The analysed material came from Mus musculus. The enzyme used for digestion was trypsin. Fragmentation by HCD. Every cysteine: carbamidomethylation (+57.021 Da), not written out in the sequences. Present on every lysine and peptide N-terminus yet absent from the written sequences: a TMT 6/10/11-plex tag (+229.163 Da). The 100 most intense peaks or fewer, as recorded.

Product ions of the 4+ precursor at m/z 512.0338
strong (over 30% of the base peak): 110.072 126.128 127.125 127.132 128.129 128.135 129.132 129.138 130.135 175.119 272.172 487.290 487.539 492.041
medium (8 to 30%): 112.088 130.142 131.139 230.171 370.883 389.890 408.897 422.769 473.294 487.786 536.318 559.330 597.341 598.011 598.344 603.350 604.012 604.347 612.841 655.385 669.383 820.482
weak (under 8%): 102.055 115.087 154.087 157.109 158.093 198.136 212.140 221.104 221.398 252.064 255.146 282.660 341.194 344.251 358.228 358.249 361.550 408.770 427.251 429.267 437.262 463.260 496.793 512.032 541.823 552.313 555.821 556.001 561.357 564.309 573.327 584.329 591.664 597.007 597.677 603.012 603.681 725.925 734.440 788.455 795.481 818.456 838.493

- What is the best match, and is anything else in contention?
  GAKEEHGGLIRS(ph)PR (99%)

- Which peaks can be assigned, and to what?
  102.055 is imm. E, 110.072 is imm. H, 112.088 is imm. R-NH3, 126.128 is reporter ion, 127.125 is reporter ion, 127.132 is reporter ion, 128.129 is reporter ion, 128.135 is reporter ion, 129.132 is reporter ion, 129.138 is reporter ion, 130.135 is reporter ion, 130.142 is reporter ion, 131.139 is reporter ion, 157.109 is y1-H2O+, 158.093 is y1-NH3+, 175.119 is y1+, 230.171 is tag ion, 255.146 is y2-NH3+, 272.172 is y2+, 341.194 is y3-H3PO4+, 358.228 is b2+, 358.249 is b3++, 370.883 is b6+++, 389.890 is b7+++, 408.897 is b8+++, 422.769 is b4++, 487.290 is b5++, 487.539 is p-H3PO4++++, 487.786 is p-H3PO4++++ 13C, 512.032 is p++++, 536.318 is b11+++, 552.313 is y10-H3PO4++, 555.821 is b6++, 584.329 is b7++, 612.841 is b8++, 669.383 is b9++, 725.925 is b10++, 838.493 is b12-H3PO4++

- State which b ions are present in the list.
  b2, b3, b4, b5, b6, b7, b8, b9, b10 and b11.

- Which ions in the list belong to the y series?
  y1 and y2.

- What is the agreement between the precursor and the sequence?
  Expected m/z 512.0319; deviation +3.7 ppm.

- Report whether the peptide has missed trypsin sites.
  2 (after K3 and R11).